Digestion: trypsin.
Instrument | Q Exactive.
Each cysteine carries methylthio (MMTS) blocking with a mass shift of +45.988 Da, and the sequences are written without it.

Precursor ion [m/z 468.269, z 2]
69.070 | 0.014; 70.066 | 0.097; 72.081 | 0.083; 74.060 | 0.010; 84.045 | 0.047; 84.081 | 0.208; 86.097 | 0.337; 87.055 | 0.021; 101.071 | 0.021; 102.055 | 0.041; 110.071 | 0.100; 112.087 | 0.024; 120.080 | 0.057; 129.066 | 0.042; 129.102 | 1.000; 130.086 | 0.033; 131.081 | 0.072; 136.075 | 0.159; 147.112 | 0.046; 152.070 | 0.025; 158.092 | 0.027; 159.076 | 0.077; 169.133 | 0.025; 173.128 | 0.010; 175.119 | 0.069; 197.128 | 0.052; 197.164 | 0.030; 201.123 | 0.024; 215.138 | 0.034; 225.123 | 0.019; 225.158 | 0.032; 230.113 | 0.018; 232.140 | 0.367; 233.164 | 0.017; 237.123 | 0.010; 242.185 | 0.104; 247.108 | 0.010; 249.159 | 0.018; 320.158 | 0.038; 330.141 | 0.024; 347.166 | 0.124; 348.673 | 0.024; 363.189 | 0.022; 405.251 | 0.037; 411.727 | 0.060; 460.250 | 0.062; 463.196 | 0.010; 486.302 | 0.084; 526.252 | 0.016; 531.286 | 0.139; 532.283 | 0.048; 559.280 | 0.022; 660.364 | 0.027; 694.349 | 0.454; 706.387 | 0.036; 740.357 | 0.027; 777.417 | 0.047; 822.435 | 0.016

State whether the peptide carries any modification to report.
Yes, specifically deamidation on N6.

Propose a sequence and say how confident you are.
* LKYALN(deam)GR	99%

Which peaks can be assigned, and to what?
[(175.12, "y1"), (232.14, "y2"), (347.17, "y3"), (460.25, "y4"), (531.29, "y5"), (694.35, "y6"), (411.73, "y7^2+"), (242.19, "b2"), (405.25, "b3"), (158.09, "y1-17"), (330.14, "y3-17"), (225.16, "b2-17"), (84.08, "imm. K-17"), (86.10, "imm. L/I"), (112.09, "imm. R-17"), (136.08, "imm. Y")]

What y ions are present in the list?
y1, y2, y3, y4, y5, y6 and y7.

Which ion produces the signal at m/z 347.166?
m/z 347.166 is identified as y3, representing the last 3 residues (NGR), charge 1+.

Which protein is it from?
Small ribosomal subunit protein eS4B (RPS4B, P0CX36), residues 52 to 59.

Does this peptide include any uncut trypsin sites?
Cleavage did not occur after K2; the total is 1.